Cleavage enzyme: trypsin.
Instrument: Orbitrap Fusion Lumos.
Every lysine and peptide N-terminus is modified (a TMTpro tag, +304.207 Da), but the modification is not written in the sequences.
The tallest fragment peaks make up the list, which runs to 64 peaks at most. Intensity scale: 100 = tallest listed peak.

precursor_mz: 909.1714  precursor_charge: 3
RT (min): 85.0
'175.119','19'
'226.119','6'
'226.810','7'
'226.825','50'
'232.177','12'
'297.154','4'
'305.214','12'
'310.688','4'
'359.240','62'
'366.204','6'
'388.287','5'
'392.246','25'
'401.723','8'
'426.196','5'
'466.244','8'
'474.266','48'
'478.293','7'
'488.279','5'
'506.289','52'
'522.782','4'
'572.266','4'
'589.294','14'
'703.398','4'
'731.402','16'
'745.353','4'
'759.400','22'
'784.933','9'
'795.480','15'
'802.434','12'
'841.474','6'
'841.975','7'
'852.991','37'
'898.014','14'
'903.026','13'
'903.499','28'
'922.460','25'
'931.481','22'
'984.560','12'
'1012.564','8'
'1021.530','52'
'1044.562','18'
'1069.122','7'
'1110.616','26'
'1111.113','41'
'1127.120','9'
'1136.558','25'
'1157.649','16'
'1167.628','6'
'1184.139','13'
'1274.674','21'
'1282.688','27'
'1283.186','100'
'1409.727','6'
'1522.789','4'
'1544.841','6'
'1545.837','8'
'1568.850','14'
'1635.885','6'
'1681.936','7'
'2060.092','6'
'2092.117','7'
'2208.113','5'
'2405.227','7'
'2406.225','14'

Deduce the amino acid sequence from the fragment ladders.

A neutral mass of 2724.492 Da follows from the precursor at m/z 909.1714 with charge 3+.

y ions, from the C-terminus, starting at water plus a proton (19.018):
y1 175.119: +156.101 = R
y3 359.240: +184.121 = a mass that would fit A + L/I
y4 474.266: +115.026 = D
y5 589.294: +115.028 = D
y7 759.400: +170.106 = a mass that would fit A + V, or G + L/I
y8 922.460: +163.060 = Y
y9 1021.530: +99.070 = V
y10 1136.558: +115.028 = D
y11 1568.850: +432.292 = K(+304.21)
y12 1681.936: +113.086 = L/I
Subtracting the last y ion from MH+: 1043.56 = a gap that this step does not resolve

b-ion series, N-terminus onward, starting at 1.007 (a proton):
b1 392.246: +391.239 = S with the terminal +304.21
b2 506.289: +114.043 = N
b4 731.402: +225.113 = a mass that would fit P + Q
b5 802.434: +71.032 = A
b6 931.481: +129.047 = E
b7 1044.562: +113.081 = L/I
b8 1157.649: +113.087 = L/I

The steps fix SN[gap 225.113]AELLKDVY[gap 170.106]DD[gap 184.121]R, where a mass stands for residues that they leave open. L is written for L/I.

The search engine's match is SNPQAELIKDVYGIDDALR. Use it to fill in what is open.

PQ accounts for the 225.113 gap (calc. 225.111).
GI accounts for the 170.106 gap (calc. 170.106).
AL accounts for the 184.121 gap (calc. 184.121).
Peptide mass: 2724.494 Da (calculated).

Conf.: very strong, 99%
Annotated peaks:
- 175.12: y1+
- 359.24: y3+
- 474.27: y4+
- 589.29: y5+
- 759.40: y7+
- 922.46: y8+
- 1021.53: y9+
- 1136.56: y10+
- 1568.85: y11+
- 784.93: y11++
- 1681.94: y12+
- 841.47: y12++
- 898.01: y13++
- 1110.62: y17++
- 1167.63: y18++
- 392.25: b1+
- 506.29: b2+
- 731.40: b4+
- 802.43: b5+
- 931.48: b6+
- 1044.56: b7+
- 1157.65: b8+
- 795.48: b9++
- 852.99: b10++
- 1012.56: b13++
- 1069.12: b14++
- 1184.14: b16++
- 572.27: y5-NH3+
- 488.28: b2-H2O+
- 478.29: a2+
- 903.50: prec-NH3+++
- 226.12: int PQ
- 297.15: int PQA
- 426.20: int PQAE
- 305.21: intact tag
- 841.98: y12++ isotope
- 1111.11: y17++ isotope